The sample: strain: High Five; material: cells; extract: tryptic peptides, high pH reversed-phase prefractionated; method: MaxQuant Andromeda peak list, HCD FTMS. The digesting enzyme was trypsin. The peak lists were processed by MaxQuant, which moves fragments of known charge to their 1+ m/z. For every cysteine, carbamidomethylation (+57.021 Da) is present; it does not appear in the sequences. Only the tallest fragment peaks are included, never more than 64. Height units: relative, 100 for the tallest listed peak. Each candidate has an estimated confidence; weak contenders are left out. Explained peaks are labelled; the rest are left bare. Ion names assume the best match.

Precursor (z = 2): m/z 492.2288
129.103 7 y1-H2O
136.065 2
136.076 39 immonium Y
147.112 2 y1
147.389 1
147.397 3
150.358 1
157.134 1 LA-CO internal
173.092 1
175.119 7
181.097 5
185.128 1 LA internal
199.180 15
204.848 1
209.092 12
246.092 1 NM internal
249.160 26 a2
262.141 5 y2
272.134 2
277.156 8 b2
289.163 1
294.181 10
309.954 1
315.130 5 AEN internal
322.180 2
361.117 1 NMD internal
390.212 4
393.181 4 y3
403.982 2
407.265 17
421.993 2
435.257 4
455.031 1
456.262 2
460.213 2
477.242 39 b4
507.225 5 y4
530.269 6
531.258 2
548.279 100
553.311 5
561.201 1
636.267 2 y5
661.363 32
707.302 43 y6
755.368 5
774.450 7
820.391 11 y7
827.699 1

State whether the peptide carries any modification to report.
No.

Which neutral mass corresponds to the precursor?
The expression (m/z − 1.00728) × 2 evaluates to 982.443 Da.

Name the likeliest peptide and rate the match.
YLAENMDK
Confidence: 99%

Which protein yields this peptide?
CCR4-NOT transcription complex subunit 4 (LOC118280612, A0A9R0ERX3, Spodoptera frugiperda), residues 682 to 689 (shared; other genes: 2).

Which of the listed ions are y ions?
y1, y2, y3, y4, y5, y6 and y7.